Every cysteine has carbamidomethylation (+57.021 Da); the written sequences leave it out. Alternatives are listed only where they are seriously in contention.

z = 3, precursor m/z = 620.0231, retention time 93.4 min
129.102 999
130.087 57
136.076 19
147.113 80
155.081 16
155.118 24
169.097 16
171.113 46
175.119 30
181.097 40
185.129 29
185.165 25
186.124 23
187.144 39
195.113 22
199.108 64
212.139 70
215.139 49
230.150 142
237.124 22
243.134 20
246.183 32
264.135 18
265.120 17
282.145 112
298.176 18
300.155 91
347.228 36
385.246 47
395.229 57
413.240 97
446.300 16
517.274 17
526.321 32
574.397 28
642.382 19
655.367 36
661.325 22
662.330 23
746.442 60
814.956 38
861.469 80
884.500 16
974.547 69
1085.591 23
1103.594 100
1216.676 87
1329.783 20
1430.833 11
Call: TKPTTIIELDGDKVTVK
Chance of being right: 99%
PTMs: none
Monoisotopic mass: 1857.0459 Da
Bonds covered: 13 of 16
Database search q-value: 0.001
Observed mass: 1857.047 Da
Cleavage: one end was not made by the enzyme
Stretches of unproven order: T1-K2, P3-T4, G11-D12
Annotated peaks: 129.102 y1-H2O, 230.150 b2, 282.145 int(PTT-H2O), 1103.594 y10, 413.240 int(PTTI), 300.155 int(PTT), 1216.676 y11, 861.469 y8, 147.113 y1, 212.139 b2-H2O, 974.547 y9, 746.442 y7, 130.087 y1-NH3, 215.139 y4-NH3++, 814.956 y15++, 655.367 int(PTTIIE), 347.228 y3, 246.183 y2, 526.321 int(PTTII), 574.397 y5, 1085.591 y10-H2O, 1329.783 y12, 642.382 b6, 446.300 y4, 884.500 b8, 1430.833 y13

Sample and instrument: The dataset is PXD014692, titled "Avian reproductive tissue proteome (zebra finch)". Biological source: Taeniopygia guttata. Recorded for this sample: run type: fraction series; extract: RIPA buffer protein extract, SDS-PAGE in-gel tryptic digest. Protease used: trypsin. Tandem mass spectra were obtained on Q Exactive by means of HCD fragmentation.